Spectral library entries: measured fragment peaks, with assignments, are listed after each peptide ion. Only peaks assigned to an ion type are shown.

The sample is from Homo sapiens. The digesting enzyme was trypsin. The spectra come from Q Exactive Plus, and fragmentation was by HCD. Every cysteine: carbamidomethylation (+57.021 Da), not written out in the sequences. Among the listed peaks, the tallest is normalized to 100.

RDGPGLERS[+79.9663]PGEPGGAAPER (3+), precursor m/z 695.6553
112.087/2 "immonium R-NH3"
175.119/13 "y1"
272.135/11 "b2"
377.696/7 "y8 2+"
384.186/3 "y3-NH3"
401.209/2 "y3"
441.230/6 "b8 2+"
475.744/44 "b9-H3PO4 2+"
524.732/3 "b9 2+"
552.791/2 "b11-H3PO4 2+"
600.301/2 "y6"
601.771/2 "b11 2+"
617.302/14 "b12-H3PO4 2+"
657.328/15 "y7"
662.996/100 "precursor-H3PO4 3+"
666.291/12 "b12 2+"
689.649/9 "precursor-H2O 3+"
725.355/6 "b7"
754.381/30 "y8"
858.426/3 "y18-H3PO4 2+"
906.932/7 "b19-H3PO4 2+"
907.418/2 "y18 2+"
1037.506/21 "y11"
Chance of being right: 99%

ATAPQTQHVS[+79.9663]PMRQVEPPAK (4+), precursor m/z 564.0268
101.072/9 "immonium Q"
102.056/6 "immonium E"
110.072/18 "immonium H"
129.102/42 "y1-H2O"
130.086/30 "y1-NH3"
141.102/13 "internal-AP-CO"
145.097/57 "a2"
147.113/39 "y1"
155.081/100 "b2-H2O"
169.097/9 "internal-AP"
173.092/34 "b2"
201.123/5 "y2-NH3"
226.119/60 "b3-H2O"
230.113/3 "internal-QT"
237.135/3 "internal-HV"
252.134/9 "internal-TAP-H2O"
266.152/10 "internal-PPA"
270.145/3 "internal-TAP"
315.202/15 "y3"
327.168/6 "internal-PQT"
394.244/7 "y4-H2O"
412.256/81 "y4"
455.226/6 "internal-PQTQ"
503.246/26 "y17 4+"
503.497/28 "y17 4+ 13C"
523.285/6 "y5-H2O"
576.814/40 "y10 2+"
592.285/9 "internal-PQTQH"
611.328/12 "y11-H3PO4 2+"
660.863/17 "y12-H3PO4 2+"
670.660/17 "y17 3+"
694.339/9 "y18 3+"
729.388/13 "y13-H3PO4 2+"
778.380/7 "y13 2+"
843.938/18 "y15-H3PO4 2+"
892.933/3 "y15 2+"
907.964/3 "y16-H3PO4 2+"
Chance of being right: 99%